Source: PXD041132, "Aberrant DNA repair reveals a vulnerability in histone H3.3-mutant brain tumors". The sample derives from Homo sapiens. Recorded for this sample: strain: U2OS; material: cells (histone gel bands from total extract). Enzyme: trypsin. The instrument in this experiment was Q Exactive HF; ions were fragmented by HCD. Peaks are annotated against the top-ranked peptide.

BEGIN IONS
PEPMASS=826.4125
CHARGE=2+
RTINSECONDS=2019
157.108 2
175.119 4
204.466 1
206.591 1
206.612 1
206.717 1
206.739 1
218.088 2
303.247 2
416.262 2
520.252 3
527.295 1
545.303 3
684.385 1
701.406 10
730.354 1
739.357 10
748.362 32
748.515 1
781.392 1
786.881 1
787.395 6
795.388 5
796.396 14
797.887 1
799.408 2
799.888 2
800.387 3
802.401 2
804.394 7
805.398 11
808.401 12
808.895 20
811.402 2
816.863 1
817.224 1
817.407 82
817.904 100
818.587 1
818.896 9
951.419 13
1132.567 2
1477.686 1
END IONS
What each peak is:
175.119 y_1
416.262 y_3
545.303 y_4
701.406 y_5
1132.567 y_10
748.362 y_13++
520.252 b_4
951.419 b_9
739.357 b_13++
157.108 y_1-H2O
527.295 y_4-H2O
684.385 y_5-NH3
799.408 y_6-NH3
730.354 b_13-H2O++
817.407 precursor-H2O++
817.904 precursor-NH3++
Best match: RFSEGTSADREIQR
Posterior probability: 0.90
PTMs: none
Error: +1.8 ppm
Explained intensity: 70%
Bonds covered: 6 of 13
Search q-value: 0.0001
Protein match: 26S proteasome regulatory subunit 10B (PSMC6, P62333)
Protein positions: 242-255
Species: Homo sapiens